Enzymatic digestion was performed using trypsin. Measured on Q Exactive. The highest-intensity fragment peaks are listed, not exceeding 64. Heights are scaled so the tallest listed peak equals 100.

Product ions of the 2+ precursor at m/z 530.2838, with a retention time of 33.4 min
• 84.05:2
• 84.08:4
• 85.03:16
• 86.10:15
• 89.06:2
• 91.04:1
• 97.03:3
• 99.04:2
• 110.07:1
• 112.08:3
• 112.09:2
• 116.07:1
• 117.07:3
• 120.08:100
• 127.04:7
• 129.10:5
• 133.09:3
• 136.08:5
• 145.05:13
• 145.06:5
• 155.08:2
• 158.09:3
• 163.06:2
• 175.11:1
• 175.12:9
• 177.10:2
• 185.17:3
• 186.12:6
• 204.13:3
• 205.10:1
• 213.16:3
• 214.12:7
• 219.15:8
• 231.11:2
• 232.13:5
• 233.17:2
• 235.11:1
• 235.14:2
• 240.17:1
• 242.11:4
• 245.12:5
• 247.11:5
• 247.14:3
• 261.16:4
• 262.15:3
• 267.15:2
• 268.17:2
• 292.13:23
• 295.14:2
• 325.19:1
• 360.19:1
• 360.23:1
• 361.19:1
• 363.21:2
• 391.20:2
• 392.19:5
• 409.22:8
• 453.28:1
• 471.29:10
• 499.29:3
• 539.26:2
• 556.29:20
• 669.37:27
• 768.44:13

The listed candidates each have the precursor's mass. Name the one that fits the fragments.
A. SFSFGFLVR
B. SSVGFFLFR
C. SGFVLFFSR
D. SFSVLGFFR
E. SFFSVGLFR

Best fit: C

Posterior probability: 99%
Peak annotations:
ion	m/z
imm. L/I	86.10
imm. R-NH3	112.09
a2	117.07
imm. F	120.08
b2	145.06
y1-NH3	158.09
y1	175.12
int. GF-CO	177.10
int. VL-CO	185.17
int. GF	205.10
int. VL	213.16
int. FV-CO	219.15
int. LF-CO	233.17
int. FS	235.11
y2-NH3	245.12
int. FV	247.14
int. LF	261.16
y2	262.15
int. FF-CO	267.15
b3	292.13
int. FF	295.14
int. FVL	360.23
a4	363.21
b4	391.20
y3-NH3	392.19
y3	409.22
y4-NH3	539.26
y4	556.29
y5	669.37
y6	768.44